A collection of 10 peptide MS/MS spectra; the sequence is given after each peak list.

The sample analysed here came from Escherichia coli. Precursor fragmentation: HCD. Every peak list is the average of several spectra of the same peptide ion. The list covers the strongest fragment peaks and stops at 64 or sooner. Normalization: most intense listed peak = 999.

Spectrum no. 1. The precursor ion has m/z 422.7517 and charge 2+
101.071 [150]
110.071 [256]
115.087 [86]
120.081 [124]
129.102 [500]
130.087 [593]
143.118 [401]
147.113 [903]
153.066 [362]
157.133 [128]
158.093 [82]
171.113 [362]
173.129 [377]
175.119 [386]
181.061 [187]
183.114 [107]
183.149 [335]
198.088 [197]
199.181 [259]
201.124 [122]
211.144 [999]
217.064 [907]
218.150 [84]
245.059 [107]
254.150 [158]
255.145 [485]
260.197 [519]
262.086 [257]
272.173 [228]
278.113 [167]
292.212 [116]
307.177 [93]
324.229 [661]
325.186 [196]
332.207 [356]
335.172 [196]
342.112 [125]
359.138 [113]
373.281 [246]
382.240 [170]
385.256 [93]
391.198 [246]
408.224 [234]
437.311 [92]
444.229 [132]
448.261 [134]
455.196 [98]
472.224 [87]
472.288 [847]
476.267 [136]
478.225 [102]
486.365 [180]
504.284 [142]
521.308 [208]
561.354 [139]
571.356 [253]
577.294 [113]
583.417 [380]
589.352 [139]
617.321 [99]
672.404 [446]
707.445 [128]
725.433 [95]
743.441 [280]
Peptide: M[Oxidation]NPLIIK (99%)
Fragment ions: 147.113 = y1; 260.197 = y2; 373.281 = y3; 486.365 = y4; 583.417 = y5; 292.212 = y5(2+); 262.086 = b2; 359.138 = b3; 472.224 = b4; 129.102 = y1-H2O; 130.087 = y1-NH3; 198.088 = b2-CH4SO; 245.059 = b2-NH3; 342.112 = b3-NH3; 408.224 = b4-CH4SO; 455.196 = b4-NH3; 521.308 = b5-CH4SO; 444.229 = a4; 324.229 = int. PLI; 325.186 = int. NPL; 437.311 = int. PLII

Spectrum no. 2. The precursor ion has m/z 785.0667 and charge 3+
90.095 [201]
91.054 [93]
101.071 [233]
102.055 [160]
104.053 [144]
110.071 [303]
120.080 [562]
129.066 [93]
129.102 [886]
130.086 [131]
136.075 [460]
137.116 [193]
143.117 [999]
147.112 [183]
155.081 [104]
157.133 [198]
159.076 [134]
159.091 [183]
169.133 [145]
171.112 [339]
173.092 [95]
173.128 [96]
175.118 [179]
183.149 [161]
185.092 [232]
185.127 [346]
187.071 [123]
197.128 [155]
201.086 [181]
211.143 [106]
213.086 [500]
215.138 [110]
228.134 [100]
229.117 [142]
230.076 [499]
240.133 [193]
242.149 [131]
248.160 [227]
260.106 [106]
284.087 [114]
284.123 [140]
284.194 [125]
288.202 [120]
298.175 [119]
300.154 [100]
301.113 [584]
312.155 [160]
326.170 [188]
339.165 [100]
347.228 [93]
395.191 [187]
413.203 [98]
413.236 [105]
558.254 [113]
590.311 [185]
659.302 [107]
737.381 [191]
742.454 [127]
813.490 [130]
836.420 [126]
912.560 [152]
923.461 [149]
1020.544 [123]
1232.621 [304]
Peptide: MQKDGTLQALSEKWFGADVTK (90%)
Fragment ions: 147.112 = y1; 248.160 = y2; 347.228 = y3; 590.311 = y6; 737.381 = y7; 923.461 = y8; 260.106 = b2; 129.102 = y1-H2O; 130.086 = y1-NH3; 101.071 = immonium Q; 102.055 = immonium E; 104.053 = immonium M; 120.080 = immonium F; 159.091 = immonium W

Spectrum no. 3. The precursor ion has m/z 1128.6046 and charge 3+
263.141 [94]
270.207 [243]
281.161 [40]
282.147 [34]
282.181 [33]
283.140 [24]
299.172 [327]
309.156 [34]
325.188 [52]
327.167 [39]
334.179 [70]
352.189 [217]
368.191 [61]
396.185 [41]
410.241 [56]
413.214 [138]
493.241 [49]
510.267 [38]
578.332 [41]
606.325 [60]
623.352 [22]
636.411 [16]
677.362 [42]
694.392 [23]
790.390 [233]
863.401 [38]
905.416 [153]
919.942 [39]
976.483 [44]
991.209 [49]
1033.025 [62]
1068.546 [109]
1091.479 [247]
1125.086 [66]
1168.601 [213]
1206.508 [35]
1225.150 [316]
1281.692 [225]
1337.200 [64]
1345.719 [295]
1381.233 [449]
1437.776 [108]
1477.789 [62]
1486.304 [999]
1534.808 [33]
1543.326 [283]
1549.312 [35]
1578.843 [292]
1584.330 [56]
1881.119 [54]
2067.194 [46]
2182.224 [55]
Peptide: NIANPIAQILSLALLLRYSLDADDAAC[Carbamidomethyl]AIER (99%)
Fragment ions: 790.390 = y7; 905.416 = y8; 1091.479 = y10; 1206.508 = y11; 863.401 = y15(2+); 919.942 = y16(2+); 976.483 = y17(2+); 1033.025 = y18(2+); 1068.546 = y19(2+); 1125.086 = y20(2+); 1168.601 = y21(2+); 1225.150 = y22(2+); 1281.692 = y23(2+); 1345.719 = y24(2+); 1381.233 = y25(2+); 1437.776 = y26(2+); 1486.304 = y27(2+); 1543.326 = y28(2+); 1578.843 = y29(2+); 299.172 = b3; 413.214 = b4; 510.267 = b5; 623.352 = b6; 694.392 = b7; 1337.200 = y24-NH3(2+); 1477.789 = y27-NH3(2+); 1534.808 = y28-NH3(2+); 281.161 = b3-H2O; 282.147 = b3-NH3; 396.185 = b4-NH3; 493.241 = b5-NH3; 606.325 = b6-NH3; 677.362 = b7-NH3; 282.181 = int. PIA; 283.140 = int. ANP; 325.188 = int. NPI; 410.241 = int. PIAQ; 636.411 = int. PIAQIL

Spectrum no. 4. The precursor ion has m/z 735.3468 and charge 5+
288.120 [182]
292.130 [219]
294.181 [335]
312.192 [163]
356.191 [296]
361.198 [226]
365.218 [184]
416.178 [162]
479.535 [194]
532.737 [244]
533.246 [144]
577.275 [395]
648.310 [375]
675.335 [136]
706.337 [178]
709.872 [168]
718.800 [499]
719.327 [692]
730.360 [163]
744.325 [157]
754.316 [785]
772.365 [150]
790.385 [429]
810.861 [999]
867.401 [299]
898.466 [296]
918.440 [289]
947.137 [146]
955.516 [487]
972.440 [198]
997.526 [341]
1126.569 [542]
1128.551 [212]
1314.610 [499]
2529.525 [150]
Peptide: NQLEVMREQDAPITADQLLAPC[Carbamidomethyl]DGERTEEGMR (90%)
Fragment ions: 532.737 = y9(2+); 718.800 = y12(2+); 479.535 = y12(3+); 754.316 = y13(2+); 810.861 = y14(2+); 867.401 = y15(2+); 356.191 = b3; 1128.551 = b9; 1314.610 = b11; 706.337 = b12(2+); 288.120 = int. TAD; 294.181 = int. PIT-H2O; 312.192 = int. PIT; 416.178 = int. TADQ; 533.246 = y9(2+) M+1

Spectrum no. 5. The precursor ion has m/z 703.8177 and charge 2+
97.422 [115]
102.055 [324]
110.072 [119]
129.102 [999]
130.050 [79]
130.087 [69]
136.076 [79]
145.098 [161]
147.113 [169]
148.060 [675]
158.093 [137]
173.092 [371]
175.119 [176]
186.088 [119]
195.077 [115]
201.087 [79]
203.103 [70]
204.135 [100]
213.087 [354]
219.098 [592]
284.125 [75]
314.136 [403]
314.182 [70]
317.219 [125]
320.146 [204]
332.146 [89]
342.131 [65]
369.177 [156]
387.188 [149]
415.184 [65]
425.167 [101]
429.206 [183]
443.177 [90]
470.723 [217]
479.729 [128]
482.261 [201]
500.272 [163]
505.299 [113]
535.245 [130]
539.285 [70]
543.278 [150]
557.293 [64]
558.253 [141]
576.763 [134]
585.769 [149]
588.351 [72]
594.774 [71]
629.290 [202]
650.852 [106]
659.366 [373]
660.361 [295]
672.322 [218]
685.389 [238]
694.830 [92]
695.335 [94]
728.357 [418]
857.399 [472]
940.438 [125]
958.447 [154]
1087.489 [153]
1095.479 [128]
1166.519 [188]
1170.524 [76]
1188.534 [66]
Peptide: NAKN[Deamidated]EAVETETAE (95%)
Fragment ions: 148.060 = y1; 219.098 = y2; 320.146 = y3; 186.088 = b2; 314.182 = b3; 429.206 = b4; 558.253 = b5; 629.290 = b6; 728.357 = b7; 857.399 = b8; 958.447 = b9; 479.729 = b9(2+); 1087.489 = b10; 1188.534 = b11; 594.774 = b11(2+); 130.050 = y1-H2O; 201.087 = y2-H2O; 940.438 = b9-H2O; 470.723 = b9-H2O(2+); 535.245 = b10-H2O(2+); 1170.524 = b11-H2O; 585.769 = b11-H2O(2+); 158.093 = a2; 314.136 = int. TET-H2O; 332.146 = int. TET; 415.184 = int. N[Deamidated]EAV; 102.055 = immonium E

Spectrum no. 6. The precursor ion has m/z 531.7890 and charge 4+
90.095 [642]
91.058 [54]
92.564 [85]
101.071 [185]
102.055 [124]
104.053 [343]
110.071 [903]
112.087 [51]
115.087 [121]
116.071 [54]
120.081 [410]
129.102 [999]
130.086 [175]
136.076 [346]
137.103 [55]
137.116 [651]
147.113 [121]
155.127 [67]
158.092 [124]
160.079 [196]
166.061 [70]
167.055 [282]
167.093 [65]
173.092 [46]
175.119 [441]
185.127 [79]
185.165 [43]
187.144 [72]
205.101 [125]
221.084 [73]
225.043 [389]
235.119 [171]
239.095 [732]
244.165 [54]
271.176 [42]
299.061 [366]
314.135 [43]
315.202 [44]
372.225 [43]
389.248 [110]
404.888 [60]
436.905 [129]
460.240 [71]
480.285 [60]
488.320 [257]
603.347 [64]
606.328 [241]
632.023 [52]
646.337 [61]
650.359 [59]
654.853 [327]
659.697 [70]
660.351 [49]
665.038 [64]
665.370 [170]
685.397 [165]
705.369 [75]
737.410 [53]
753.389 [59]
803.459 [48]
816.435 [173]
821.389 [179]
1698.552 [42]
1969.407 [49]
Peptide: MTGRELKPHDRTVDVTIR (99%)
Fragment ions: 175.119 = y1; 389.248 = y3; 488.320 = y4; 603.347 = y5; 803.459 = y7; 480.285 = y8(2+); 606.328 = y10(2+); 654.853 = y11(2+); 436.905 = y11(3+); 665.038 = y17(3+); 816.435 = b7; 158.092 = y1-NH3; 271.176 = y2-NH3; 372.225 = y3-NH3; 646.337 = y11-NH3(2+); 205.101 = a2; 102.055 = immonium E; 104.053 = immonium M; 110.071 = immonium H; 112.087 = immonium R-NH3

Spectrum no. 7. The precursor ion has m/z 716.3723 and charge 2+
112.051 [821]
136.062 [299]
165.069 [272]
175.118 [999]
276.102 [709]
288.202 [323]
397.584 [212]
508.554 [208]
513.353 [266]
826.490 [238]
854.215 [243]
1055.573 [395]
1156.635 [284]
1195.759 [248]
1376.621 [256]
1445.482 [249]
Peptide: M[Oxidation]QTTQQNAPLKR (90%)
Fragment ions: 175.118 = y1; 513.353 = y4; 826.490 = y7; 1055.573 = y9; 1156.635 = y10; 276.102 = b2

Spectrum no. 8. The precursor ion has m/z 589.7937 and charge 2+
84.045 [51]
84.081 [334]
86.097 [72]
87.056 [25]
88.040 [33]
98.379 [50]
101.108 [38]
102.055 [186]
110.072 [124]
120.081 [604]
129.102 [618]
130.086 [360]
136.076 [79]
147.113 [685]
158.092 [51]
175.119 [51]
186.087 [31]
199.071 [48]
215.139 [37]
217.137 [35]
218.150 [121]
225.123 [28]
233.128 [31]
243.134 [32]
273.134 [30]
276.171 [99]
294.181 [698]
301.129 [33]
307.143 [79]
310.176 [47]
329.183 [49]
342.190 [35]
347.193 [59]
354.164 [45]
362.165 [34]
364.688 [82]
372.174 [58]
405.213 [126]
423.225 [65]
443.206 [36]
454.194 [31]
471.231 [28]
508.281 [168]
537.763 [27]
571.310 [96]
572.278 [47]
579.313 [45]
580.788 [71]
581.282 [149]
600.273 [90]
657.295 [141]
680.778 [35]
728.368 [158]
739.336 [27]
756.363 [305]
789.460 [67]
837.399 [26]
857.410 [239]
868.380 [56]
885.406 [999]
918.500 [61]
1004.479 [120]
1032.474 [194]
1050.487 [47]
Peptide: NAREEGVEFK (99%)
Fragment ions: 147.113 = y1; 294.181 = y2; 423.225 = y3; 579.313 = y5; 837.399 = y7; 186.087 = b2; 342.190 = b3; 471.231 = b4; 600.273 = b5; 657.295 = b6; 756.363 = b7; 885.406 = b8; 443.206 = b8(2+); 1032.474 = b9; 129.102 = y1-H2O; 130.086 = y1-NH3; 276.171 = y2-H2O; 405.213 = y3-H2O; 739.336 = b7-NH3; 868.380 = b8-NH3; 87.056 = a1; 158.092 = a2; 572.278 = a5; 728.368 = a7; 857.410 = a8; 1004.479 = a9; 580.788 = parent-H2O(2+); 581.282 = parent-NH3(2+); 84.045 = immonium E-H2O; 84.081 = immonium K-NH3; 101.108 = immonium K; 102.055 = immonium E; 120.081 = immonium F

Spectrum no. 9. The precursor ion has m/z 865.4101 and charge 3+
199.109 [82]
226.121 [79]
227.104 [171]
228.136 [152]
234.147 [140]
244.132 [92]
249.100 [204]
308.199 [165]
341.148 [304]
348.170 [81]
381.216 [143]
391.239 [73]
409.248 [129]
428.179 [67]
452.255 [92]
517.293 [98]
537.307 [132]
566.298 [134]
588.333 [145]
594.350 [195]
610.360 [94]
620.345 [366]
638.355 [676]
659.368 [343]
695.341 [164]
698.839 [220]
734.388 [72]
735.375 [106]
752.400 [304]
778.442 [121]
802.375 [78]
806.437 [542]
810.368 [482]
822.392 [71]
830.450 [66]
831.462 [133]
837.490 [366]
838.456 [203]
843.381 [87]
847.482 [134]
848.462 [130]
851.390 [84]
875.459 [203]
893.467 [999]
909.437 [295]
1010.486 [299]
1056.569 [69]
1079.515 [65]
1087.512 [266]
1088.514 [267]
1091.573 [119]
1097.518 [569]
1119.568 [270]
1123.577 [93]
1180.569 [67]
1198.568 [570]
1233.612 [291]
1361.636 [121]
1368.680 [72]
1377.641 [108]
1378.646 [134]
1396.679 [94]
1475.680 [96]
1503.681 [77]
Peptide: NRVFAAFSPENYTSTVDENAFSK (99%)
Fragment ions: 234.147 = y2; 381.216 = y3; 452.255 = y4; 566.298 = y5; 695.341 = y6; 810.368 = y7; 909.437 = y8; 1010.486 = y9; 1097.518 = y10; 1198.568 = y11; 1361.636 = y12; 1475.680 = y13; 851.390 = y15(2+); 517.293 = b4; 588.333 = b5; 659.368 = b6; 806.437 = b7; 893.467 = b8; 1119.568 = b10; 1233.612 = b11; 1396.679 = b12; 698.839 = b12(2+); 1079.515 = y10-H2O; 875.459 = b8-H2O; 778.442 = a7; 1091.573 = a10; 1368.680 = a12; 199.109 = int. PE-CO; 227.104 = int. PE; 341.148 = int. PEN; 428.179 = int. SPEN

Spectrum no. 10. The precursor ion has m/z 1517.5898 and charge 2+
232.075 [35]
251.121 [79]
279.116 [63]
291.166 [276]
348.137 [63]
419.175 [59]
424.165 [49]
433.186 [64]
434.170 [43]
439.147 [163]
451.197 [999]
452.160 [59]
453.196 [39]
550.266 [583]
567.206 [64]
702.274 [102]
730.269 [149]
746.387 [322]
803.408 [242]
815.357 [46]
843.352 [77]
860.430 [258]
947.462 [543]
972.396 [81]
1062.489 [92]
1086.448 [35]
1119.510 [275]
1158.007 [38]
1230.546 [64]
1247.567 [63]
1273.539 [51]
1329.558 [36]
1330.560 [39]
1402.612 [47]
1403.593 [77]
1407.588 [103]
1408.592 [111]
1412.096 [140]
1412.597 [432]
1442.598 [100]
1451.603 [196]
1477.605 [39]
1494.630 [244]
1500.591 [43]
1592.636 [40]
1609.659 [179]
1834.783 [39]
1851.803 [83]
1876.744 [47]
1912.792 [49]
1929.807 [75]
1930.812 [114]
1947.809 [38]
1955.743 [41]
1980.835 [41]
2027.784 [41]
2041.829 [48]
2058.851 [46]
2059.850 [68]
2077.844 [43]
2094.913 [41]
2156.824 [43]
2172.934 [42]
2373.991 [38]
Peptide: N[Deamidated]M[Oxidation]FC[Carbamidomethyl]AGY[Phospho]LEGGKDSC[Carbamidomethyl]QGDSGGPVVC[Carbamidomethyl]SGK (99%)
Fragment ions: 291.166 = y3; 451.197 = y4; 550.266 = y5; 746.387 = y7; 803.408 = y8; 860.430 = y9; 947.462 = y10; 1062.489 = y11; 1119.510 = y12; 1247.567 = y13; 1407.588 = y14; 1494.630 = y15; 1609.659 = y16; 1851.803 = y19; 1980.835 = y20; 433.186 = y4-H2O; 434.170 = y4-NH3; 1230.546 = y13-NH3; 1477.605 = y15-NH3; 1592.636 = y16-NH3; 1834.783 = y19-NH3; 232.075 = int. C[Carbamidomethyl]A; 1408.592 = y14 M+1